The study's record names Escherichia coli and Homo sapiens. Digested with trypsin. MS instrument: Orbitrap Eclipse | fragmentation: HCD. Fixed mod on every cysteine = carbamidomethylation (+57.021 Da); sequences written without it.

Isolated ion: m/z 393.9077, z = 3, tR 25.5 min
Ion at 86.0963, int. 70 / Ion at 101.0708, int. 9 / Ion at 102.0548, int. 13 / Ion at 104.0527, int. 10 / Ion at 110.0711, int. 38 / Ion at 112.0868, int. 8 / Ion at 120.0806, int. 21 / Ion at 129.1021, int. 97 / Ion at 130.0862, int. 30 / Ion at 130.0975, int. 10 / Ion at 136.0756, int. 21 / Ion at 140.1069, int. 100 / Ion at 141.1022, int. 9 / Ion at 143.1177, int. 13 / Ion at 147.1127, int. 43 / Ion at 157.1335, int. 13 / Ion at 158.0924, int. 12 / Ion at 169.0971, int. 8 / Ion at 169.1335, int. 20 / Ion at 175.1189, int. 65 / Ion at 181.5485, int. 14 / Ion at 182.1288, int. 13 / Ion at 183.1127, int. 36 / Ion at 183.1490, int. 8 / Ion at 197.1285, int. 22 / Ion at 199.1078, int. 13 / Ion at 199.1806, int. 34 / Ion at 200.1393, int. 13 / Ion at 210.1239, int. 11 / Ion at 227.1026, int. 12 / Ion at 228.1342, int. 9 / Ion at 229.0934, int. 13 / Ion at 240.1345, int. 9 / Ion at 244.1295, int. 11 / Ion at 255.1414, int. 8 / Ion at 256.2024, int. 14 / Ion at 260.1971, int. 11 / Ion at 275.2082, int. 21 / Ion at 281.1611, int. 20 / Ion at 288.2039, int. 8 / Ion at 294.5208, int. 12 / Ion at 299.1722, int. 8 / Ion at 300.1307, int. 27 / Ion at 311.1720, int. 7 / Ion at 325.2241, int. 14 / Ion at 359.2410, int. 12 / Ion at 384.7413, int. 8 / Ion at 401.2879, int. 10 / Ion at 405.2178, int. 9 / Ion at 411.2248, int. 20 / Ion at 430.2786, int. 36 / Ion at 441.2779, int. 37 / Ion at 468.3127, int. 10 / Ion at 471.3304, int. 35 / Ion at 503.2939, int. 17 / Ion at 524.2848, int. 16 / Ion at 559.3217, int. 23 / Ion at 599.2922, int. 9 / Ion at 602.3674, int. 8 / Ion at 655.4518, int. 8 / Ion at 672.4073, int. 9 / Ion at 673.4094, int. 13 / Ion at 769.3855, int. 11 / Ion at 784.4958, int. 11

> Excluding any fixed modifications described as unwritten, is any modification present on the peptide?
Yes, specifically propionylation on K6.

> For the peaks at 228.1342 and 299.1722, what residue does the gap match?
Here the gap is 71.0380, a match for alanine (A) with its residue mass of 71.0371.

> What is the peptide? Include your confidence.
QVAPEK(prop)PVKK
Estimated probability: 0.90

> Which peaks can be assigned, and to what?
101.0708 (a1), 102.0548 (Imm-E), 129.1021 (y1-H2O), 130.0862 (y1-NH3), 147.1127 (y1), 200.1393 (a2), 210.1239 (b2-H2O), 228.1342 (b2), 275.2082 (y2), 281.1611 (b3-H2O), 294.5208 (y7^3), 299.1722 (b3), 441.2779 (y7^2), 471.3304 (y4), 655.4518 (y5), 784.4958 (y6)